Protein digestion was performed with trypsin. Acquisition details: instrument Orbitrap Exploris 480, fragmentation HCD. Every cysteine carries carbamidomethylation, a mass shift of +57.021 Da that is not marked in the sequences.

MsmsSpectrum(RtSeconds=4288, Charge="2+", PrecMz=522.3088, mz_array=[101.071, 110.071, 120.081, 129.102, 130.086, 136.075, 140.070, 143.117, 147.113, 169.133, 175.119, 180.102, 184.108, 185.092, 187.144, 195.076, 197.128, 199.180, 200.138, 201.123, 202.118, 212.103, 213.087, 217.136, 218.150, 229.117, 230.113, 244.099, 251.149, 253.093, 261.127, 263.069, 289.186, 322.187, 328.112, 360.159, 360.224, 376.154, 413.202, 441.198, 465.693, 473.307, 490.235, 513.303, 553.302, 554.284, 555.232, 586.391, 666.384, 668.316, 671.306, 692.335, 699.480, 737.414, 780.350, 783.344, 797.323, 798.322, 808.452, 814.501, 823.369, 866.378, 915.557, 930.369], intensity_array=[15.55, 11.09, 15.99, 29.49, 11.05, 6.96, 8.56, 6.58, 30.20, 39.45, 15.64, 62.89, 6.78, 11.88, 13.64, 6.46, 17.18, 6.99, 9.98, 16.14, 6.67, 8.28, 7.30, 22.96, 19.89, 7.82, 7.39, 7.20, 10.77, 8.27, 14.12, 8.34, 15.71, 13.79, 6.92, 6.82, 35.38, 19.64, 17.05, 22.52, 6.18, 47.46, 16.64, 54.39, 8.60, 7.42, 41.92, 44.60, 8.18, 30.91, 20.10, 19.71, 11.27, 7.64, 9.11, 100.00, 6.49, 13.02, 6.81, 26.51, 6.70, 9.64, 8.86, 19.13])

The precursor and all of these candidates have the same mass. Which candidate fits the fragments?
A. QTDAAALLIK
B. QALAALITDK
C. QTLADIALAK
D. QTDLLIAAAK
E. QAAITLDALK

D, namely QTDLLIAAAK. How many b and y ions match? 5 for A, 2 for B, 5 for C, 10 for D and 2 for E.

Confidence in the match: 99%
Annotation:
513.303 precursor-H2O(2+)
473.307 y5
586.391 y6
360.224 y4
147.113 y1
129.102 y1-H2O
814.501 y8
441.198 b4-NH3
218.150 y2
201.123 y2-NH3
289.186 y3
101.071 a1
699.480 y7
130.086 y1-NH3
200.138 y2-H2O
915.557 y9
553.302 b5-H2O
212.103 b2-H2O
666.384 b6-H2O
737.414 b7-H2O
554.284 b5-NH3
230.113 b2
213.087 b2-NH3
328.112 b3-NH3
808.452 b8-H2O
202.118 a2
Probably co-isolated: LM[Oxidation]DIGCYR (2+, m/z 522.23): y1 175.119, b2 261.127, b3 376.154, y4 555.232, y5 668.316, y6 783.344